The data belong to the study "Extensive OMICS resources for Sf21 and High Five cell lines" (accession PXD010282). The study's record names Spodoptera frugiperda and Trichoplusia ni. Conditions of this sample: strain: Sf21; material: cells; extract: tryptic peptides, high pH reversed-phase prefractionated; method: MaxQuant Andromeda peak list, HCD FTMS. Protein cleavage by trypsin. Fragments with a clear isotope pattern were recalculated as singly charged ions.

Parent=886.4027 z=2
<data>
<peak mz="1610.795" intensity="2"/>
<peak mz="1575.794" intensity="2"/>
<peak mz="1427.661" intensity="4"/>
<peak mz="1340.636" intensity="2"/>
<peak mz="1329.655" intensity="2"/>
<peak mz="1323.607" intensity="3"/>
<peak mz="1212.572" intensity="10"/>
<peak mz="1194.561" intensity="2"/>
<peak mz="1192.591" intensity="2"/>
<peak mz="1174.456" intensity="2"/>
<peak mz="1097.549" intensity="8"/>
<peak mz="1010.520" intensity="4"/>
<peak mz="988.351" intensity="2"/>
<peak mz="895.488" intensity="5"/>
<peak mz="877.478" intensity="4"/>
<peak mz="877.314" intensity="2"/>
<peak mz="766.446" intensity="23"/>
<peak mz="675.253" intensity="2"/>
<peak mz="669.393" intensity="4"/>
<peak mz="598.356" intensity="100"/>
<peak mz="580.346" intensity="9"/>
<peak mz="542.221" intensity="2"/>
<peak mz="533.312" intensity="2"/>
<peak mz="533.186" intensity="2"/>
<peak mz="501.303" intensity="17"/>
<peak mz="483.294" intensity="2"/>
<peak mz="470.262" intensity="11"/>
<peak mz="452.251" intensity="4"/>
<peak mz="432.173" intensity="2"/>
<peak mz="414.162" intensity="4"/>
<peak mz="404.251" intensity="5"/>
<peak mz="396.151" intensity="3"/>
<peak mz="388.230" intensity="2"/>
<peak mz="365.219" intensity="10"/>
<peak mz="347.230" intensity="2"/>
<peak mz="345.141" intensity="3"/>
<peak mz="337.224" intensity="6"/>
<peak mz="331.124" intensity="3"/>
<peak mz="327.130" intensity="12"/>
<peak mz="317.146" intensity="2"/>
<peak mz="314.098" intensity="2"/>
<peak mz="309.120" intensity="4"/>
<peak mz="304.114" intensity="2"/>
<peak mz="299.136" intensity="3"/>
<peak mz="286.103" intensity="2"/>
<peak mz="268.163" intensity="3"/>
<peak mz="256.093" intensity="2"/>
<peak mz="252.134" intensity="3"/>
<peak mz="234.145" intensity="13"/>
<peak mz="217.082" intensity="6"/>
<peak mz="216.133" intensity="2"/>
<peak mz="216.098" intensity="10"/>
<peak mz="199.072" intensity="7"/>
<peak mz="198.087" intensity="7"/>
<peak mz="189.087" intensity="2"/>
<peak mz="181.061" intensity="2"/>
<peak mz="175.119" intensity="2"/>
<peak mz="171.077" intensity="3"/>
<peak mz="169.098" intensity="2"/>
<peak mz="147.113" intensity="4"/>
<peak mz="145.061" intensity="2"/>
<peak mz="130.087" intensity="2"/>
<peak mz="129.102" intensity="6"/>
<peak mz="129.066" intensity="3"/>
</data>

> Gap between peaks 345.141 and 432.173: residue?
Subtraction gives 87.032, which matches the residue mass of serine (S) (87.032).

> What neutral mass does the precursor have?
1770.791 Da, from (m/z − 1.00728) × 2.

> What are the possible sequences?
AGSESQDSDEPAPPGISK [almost certain]

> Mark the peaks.
147.11 (y1), 234.15 (y2), 347.23 (y3), 404.25 (y4), 501.30 (y5), 598.36 (y6), 669.39 (y7), 766.45 (y8), 895.49 (y9), 1010.52 (y10), 1097.55 (y11), 1212.57 (y12), 1340.64 (y13), 1427.66 (y14), 129.07 (b2), 216.10 (b3), 345.14 (b4), 432.17 (b5), 675.25 (b7), 877.31 (b9), 1174.46 (b12), 129.10 (y1-H2O), 130.09 (y1-NH3), 216.13 (y2-H2O), 483.29 (y5-H2O), 580.35 (y6-H2O), 877.48 (y9-H2O), 1194.56 (y12-H2O), 1323.61 (y13-NH3), 198.09 (b3-H2O), 327.13 (b4-H2O), 414.16 (b5-H2O), 542.22 (b6-H2O), 988.35 (b10-H2O), 317.15 (a4), 145.06 (int(GS)), 169.10 (int(PA)), 189.09 (int(SE-CO)), 199.07 (int(SE-H2O)), 217.08 (int(SE)), 252.13 (int(PPG)), 268.16 (int(PGI)), 286.10 (int(SES-H2O)), 304.11 (int(SES)), 331.12 (int(SQD)), 365.22 (int(PPGI)), 452.25 (int(PPGIS)), 533.31 (int(PAPPGI))